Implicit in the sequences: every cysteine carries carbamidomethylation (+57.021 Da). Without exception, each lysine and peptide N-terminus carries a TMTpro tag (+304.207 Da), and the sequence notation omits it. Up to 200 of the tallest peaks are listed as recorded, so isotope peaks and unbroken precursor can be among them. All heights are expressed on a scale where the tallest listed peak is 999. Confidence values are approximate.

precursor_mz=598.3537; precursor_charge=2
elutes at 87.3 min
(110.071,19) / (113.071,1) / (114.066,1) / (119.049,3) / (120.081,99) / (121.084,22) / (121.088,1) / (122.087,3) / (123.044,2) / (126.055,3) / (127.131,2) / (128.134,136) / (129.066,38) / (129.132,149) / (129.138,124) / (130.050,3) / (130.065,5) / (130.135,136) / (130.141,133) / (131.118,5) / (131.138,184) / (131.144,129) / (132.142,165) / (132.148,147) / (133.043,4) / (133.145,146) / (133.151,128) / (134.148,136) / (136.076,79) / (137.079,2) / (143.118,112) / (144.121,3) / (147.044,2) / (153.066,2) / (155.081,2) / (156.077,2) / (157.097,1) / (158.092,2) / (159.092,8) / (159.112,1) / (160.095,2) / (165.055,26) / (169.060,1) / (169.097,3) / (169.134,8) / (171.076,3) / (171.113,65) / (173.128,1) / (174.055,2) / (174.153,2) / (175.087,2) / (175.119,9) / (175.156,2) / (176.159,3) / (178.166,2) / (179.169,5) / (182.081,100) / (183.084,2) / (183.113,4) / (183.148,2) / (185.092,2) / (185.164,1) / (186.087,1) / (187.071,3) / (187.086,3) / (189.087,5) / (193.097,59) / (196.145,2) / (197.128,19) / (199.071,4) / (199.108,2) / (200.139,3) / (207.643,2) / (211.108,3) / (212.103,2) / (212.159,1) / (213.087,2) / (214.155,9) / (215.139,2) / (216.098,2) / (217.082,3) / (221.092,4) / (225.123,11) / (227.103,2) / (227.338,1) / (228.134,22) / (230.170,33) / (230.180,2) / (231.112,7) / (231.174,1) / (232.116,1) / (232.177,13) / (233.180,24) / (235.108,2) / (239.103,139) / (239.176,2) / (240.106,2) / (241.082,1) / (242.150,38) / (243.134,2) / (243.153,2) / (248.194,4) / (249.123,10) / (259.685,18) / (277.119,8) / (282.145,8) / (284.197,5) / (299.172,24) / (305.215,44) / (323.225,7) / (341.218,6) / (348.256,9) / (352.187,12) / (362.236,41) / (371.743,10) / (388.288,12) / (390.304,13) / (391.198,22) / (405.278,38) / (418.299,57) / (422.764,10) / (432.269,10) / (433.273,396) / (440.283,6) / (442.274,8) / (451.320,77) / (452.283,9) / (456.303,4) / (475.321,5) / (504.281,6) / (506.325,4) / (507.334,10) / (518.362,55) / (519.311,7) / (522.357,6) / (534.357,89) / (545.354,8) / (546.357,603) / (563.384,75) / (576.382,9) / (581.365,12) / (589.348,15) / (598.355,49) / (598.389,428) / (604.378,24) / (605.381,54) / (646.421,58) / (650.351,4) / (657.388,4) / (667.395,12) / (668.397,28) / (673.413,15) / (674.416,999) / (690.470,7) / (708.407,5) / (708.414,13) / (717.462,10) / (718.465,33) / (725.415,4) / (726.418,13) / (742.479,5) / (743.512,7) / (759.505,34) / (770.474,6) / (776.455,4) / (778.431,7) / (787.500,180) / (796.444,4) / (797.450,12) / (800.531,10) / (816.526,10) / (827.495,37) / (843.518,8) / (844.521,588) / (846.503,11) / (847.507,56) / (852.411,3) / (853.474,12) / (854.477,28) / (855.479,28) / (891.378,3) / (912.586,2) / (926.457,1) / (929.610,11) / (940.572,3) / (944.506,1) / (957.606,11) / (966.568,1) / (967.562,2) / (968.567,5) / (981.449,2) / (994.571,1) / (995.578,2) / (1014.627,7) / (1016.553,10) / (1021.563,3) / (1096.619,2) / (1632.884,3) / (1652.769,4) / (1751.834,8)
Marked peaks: [(127.131, "tag reporter"), (128.134, "tag reporter"), (129.132, "tag reporter"), (129.138, "tag reporter"), (130.135, "tag reporter"), (130.141, "tag reporter"), (131.138, "tag reporter"), (131.144, "tag reporter"), (132.142, "tag reporter"), (132.148, "tag reporter"), (133.145, "tag reporter"), (133.151, "tag reporter"), (134.148, "tag reporter"), (136.076, "immonium Y"), (137.079, "immonium Y isotope"), (143.118, "LG-CO internal"), (144.121, "LG-CO internal isotope"), (171.113, "LG internal"), (182.081, "y1"), (183.084, "y1 isotope"), (214.155, "IQ-CO internal"), (221.092, "y2-H2O"), (228.134, "GIG internal"), (239.103, "y2"), (240.106, "y2 isotope"), (242.150, "IQ internal"), (243.153, "IQ internal isotope"), (284.197, "LGI internal"), (299.172, "QLG internal"), (305.215, "tag ion"), (341.218, "LGIG internal"), (352.187, "y3"), (362.236, "b1"), (391.198, "y4-H2O"), (405.278, "a2"), (433.273, "b2"), (518.362, "a3"), (546.357, "b3"), (589.348, "parent-H2O 2+"), (598.355, "parent 2+"), (646.421, "a4"), (650.351, "y6"), (657.388, "b4-NH3"), (674.416, "b4"), (759.505, "a5"), (770.474, "b5-NH3"), (787.500, "b5"), (816.526, "a6"), (827.495, "b6-NH3"), (844.521, "b6"), (929.610, "a7"), (940.572, "b7-NH3"), (957.606, "b7"), (1014.627, "b8")]
Possible identities: {"GAIQLGIGY": "secure, 99%"}
Elemental formula: C49[13C]7H91N11[15N]2O15
Monoisotopic mass: 1194.6933 Da
Share of listed intensity explained: 74%
Neutral mass: 1194.693 Da
Peptide ends: one end was not made by the enzyme

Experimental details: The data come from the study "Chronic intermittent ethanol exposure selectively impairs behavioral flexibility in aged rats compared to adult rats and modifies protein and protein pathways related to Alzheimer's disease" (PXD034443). Biological source: Rattus norvegicus. Sample conditions: material: hippocampus; time: aged (70 weeks old at start); tmt mix: ethanol gavage and water gavage rats; fraction: 8. Digestion of the proteins employed trypsin. Note that the instrument was Q Exactive HF.